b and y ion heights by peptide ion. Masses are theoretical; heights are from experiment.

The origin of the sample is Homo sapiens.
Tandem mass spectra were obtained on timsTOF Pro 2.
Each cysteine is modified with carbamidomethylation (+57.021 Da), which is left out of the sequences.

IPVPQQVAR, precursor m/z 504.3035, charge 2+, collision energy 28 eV
<peaks>
* 211.144;13 b2
* 246.156;6 y2
* 310.213;8 b3
* 345.224;9 y3
* 407.265;9 b4
* 473.283;9 y4
* 535.324;6 b5
* 601.342;14 y5
* 698.394;100 y6
* 797.463;39 y7
* 894.516;20 y8
</peaks>

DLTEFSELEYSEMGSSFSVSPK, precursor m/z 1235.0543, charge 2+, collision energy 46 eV
<peaks>
* 331.198;100 y3
* 430.266;32 y4
* 664.366;55 y6
* 693.309;56 b6
* 838.430;56 y8
* 895.452;72 y9
* 1026.492;14 y10
* 1064.478;31 b9
* 1227.542;68 b10
* 1242.567;35 y12
</peaks>

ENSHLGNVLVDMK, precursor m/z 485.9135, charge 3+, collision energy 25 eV
<peaks>
* 278.153;77 y2
* 492.249;88 y4
* 532.280;30 b10^2
* 563.308;39 y10^2
* 605.333;62 y5
* 606.824;51 y11^2
* 638.289;17 b6
* 663.845;100 y12^2
* 704.401;78 y6
* 752.332;41 b7
* 851.401;38 b8
* 875.466;46 y8
* 988.550;21 y9
</peaks>

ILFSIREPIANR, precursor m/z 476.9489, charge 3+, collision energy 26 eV
<peaks>
* 227.175;12 b2
* 360.199;13 y3
* 428.243;19 y7^2
* 473.283;13 y4
* 484.785;12 y8^2
* 528.301;26 y9^2
* 570.336;16 y5
* 574.360;9 b5
* 601.836;100 y10^2
* 658.378;98 y11^2
* 699.378;13 y6
* 859.504;12 b7
* 956.556;12 b8
* 1055.596;15 y9
</peaks>

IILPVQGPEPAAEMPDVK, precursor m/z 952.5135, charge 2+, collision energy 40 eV
<peaks>
* 227.175;37 b2
* 340.259;33 b3
* 437.312;24 b4
* 458.261;66 y4
* 536.381;38 b5
* 589.301;100 y5
* 664.439;49 b6
* 718.344;58 y6
* 721.461;37 b7
* 789.381;28 y7
* 860.418;41 y8
* 947.556;12 b9
* 957.471;50 y9
* 1115.646;46 b11
* 1183.566;39 y11
* 1240.588;46 y12
* 1368.646;39 y13
* 1564.768;11 y15
</peaks>

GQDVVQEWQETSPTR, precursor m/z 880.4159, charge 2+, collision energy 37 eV
<peaks>
* 301.114;36 b3
* 373.219;53 y3
* 400.183;37 b4
* 460.251;69 y4
* 499.251;23 b5
* 561.299;39 y5
* 627.310;75 b6
* 690.342;38 y6
* 756.352;53 b7
* 818.400;93 y7
* 942.432;28 b8
* 1004.480;100 y8
* 1070.490;19 b9
* 1133.522;50 y9
* 1199.533;16 b10
* 1261.581;73 y10
* 1300.580;15 b11
* 1360.649;15 y11
* 1387.612;7 b12
* 1459.718;14 y12
* 1574.745;29 y13
</peaks>

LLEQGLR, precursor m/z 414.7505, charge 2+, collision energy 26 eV
<peaks>
* 227.175;7 b2
* 288.203;5 y2
* 345.224;16 y3
* 356.218;5 b3
* 473.283;22 y4
* 484.277;6 b4
* 541.298;4 b5
* 602.326;100 y5
* 654.382;5 b6
* 715.410;52 y6
</peaks>